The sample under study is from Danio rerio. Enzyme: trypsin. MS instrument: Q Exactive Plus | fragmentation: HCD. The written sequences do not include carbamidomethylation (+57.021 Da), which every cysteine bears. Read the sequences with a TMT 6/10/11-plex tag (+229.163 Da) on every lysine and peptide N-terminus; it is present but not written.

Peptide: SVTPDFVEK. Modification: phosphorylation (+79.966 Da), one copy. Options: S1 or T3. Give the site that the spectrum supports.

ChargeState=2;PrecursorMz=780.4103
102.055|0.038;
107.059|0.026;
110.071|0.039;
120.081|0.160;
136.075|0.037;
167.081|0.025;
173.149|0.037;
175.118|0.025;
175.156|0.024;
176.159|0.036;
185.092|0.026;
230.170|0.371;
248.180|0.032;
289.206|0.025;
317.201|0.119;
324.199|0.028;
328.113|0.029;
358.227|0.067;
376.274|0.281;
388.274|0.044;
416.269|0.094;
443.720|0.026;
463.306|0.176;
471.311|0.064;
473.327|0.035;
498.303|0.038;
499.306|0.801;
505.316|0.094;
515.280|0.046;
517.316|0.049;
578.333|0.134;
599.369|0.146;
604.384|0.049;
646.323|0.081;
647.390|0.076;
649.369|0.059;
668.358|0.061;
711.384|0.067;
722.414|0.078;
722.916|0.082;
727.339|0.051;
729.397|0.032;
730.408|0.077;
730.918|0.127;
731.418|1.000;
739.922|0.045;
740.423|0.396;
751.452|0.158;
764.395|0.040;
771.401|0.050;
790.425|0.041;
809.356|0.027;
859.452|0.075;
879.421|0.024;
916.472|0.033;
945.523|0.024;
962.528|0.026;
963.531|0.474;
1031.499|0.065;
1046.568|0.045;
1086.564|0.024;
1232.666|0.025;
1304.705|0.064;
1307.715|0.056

Fits T3, not S1: b1+ at 317.201 and b2+ at 416.269. So it is T3: SVT[Phospho]PDFVEK.

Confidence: 99%
Annotation:
imm. E 102.055
imm. F 120.081
cleaved tag 230.170
a1+ 289.206
b1+ 317.201
y1+ 376.274
a2+ 388.274
b2+ 416.269
b3-H3PO4+ 499.306
y2+ 505.316
y3+ 604.384
b5-H3PO4+ 711.384
precursor-H3PO4++ 731.418
y4+ 751.452
precursor-H2O++ 771.401
b5+ 809.356
y6-H2O+ 945.523
y6+ 963.531
y7-H3PO4+ 1046.568
b8-H3PO4+ 1086.564